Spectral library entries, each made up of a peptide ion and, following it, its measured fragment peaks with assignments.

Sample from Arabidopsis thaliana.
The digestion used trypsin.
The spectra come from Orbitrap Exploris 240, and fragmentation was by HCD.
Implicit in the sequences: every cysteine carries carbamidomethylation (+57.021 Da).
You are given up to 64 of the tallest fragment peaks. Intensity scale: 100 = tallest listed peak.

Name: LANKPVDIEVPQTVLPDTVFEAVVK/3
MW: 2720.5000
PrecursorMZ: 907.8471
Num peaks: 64
110.072 7
115.087 11
120.081 43 Imm-F
129.103 15 y1-H2O
136.076 8
147.113 9 y1
159.092 6
185.165 25 int VL-CO
198.125 8 int PQ-CO
201.124 7 int TV
213.087 7 int PD
213.161 18 int VL
226.119 45 int PQ
226.581 6
243.145 6 int NK
299.173 8 b3
309.157 48 int PQT-H2O
327.168 26 int PQT
333.157 6
385.170 6
405.158 9
408.226 14
426.236 14 int VPQT
490.776 6 b9²⁺
539.320 11 int PQTVL
552.801 16 y10²⁺
553.310 6
554.283 8 int PVDIE
653.353 15 int PVDIEV
671.377 31
689.329 6
692.403 8 y6
694.388 9 b13-H2O²⁺
703.390 7 b13²⁺
738.417 9 b7
760.353 10
784.462 7
812.955 6 y15-H2O²⁺
821.963 7 y15²⁺
822.468 8 y15²⁺ M+1
851.506 9 b8
859.425 13
864.428 14
892.518 7 y8
895.493 8
958.483 8
980.544 24 b9
1007.548 7 y9
1020.509 15
1062.598 6
1079.612 79 b10
1089.046 10
1089.535 15
1101.610 16
1104.596 100 y10
1124.574 8
1160.082 15
1172.669 12
1209.611 13
1213.118 8
1217.683 32 y11
1300.729 13
1316.745 9 y12
1417.793 10 y13
Match confidence: very high